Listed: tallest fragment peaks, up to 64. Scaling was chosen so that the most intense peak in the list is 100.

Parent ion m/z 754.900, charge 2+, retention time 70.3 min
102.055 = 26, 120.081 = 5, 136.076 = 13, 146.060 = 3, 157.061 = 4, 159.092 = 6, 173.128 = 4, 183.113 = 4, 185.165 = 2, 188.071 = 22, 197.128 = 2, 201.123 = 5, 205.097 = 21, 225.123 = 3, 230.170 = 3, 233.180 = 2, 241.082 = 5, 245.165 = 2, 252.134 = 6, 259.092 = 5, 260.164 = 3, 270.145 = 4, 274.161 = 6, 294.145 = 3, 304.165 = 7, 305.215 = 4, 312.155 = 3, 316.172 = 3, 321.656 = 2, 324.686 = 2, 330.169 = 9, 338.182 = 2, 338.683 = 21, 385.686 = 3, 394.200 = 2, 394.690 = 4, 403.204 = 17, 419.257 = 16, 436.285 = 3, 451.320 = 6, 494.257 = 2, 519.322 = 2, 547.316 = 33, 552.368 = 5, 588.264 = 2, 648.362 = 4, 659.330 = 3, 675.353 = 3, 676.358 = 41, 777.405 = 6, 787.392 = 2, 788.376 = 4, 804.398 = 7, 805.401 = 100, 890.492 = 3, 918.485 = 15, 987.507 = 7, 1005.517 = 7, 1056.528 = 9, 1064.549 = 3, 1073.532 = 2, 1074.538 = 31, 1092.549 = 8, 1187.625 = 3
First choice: (tmtpro)-NQEELSSLVW
Confidence: confident
PTMs: a TMTpro tag on the N-terminus
Theoretical neutral mass: 1507.7843 Da
Intensity explained: 66%
From protein: C-Jun-amino-terminal kinase-interacting protein 4 (SPAG9, O60271)
Location: 750-759
Specificity: one end was not made by the enzyme
Ions assigned: y1 +W = 205.097 | y2 +V = 304.165 | b1 +(tmtpro)-N = 419.257 | b2 +Q = 547.316 | b3 +E = 676.358 | b4 +E = 805.401 | b5 +L = 918.485 | b6 +S = 1005.517 | b7 +S = 1092.549 | b3-NH3 = 659.330 | b4-H2O = 787.392 | b4-NH3 = 788.376 | b6-H2O = 987.507 | b7-H2O = 1074.538 | b8-H2O = 1187.625 | a2 = 519.322 | a3 = 648.362 | a4 = 777.405 | a5 = 890.492 | a7 = 1064.549 | LS-CO internal = 173.128 | LS-H2O internal = 183.113 | LS internal = 201.123 | EE-H2O internal = 241.082 | EE internal = 259.092 | Imm-E = 102.055 | Imm-W = 159.092 | intact tag = 305.215

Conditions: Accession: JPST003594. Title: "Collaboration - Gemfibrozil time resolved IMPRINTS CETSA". Source species: Homo sapiens. Cleaved with trypsin. Acquisition details: instrument Q Exactive, fragmentation HCD.